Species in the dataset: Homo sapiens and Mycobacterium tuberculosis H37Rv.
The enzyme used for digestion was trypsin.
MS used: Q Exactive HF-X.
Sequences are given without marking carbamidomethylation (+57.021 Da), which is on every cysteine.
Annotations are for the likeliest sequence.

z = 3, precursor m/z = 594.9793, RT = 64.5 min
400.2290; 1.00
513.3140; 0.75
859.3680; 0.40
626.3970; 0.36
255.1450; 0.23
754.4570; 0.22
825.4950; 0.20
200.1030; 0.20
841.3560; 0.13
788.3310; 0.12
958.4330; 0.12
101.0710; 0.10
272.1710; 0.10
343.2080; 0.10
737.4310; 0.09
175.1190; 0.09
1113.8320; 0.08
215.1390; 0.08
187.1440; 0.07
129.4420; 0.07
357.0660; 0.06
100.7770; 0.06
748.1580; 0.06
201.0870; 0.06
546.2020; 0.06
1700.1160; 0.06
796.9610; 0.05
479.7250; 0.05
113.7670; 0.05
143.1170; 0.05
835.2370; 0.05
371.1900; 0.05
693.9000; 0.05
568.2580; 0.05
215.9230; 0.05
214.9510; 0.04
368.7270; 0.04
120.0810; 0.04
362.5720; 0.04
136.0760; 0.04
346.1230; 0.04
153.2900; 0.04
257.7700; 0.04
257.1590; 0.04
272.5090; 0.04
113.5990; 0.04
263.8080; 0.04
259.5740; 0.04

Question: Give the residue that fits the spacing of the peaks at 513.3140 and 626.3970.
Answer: The residue matching the gap of 113.0830 is leucine or isoleucine (L/I), residue mass 113.0841.

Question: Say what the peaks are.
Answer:
ion	m/z
y1 +R	175.1190
y2 +P	272.1710
y3 +A	343.2080
y4 +G	400.2290
y5 +L	513.3140
y5²⁺	257.1590
y6 +I	626.3970
y7 +Q	754.4570
y8 +A	825.4950
b2 +LT	215.1390
b7	788.3310
b8 +A	859.3680
b9 +V	958.4330
y2-NH3	255.1450
y7-NH3	737.4310
b8-H2O	841.3560
a2	187.1440
int AQ	200.1030
int EA	201.0870
int TDE	346.1230
int AEAV	371.1900
Q immonium	101.0710

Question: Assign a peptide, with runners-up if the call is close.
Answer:
#1 LTDEEAEAVAQILGAPR, probability 99%

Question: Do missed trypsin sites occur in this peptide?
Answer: The peptide contains none.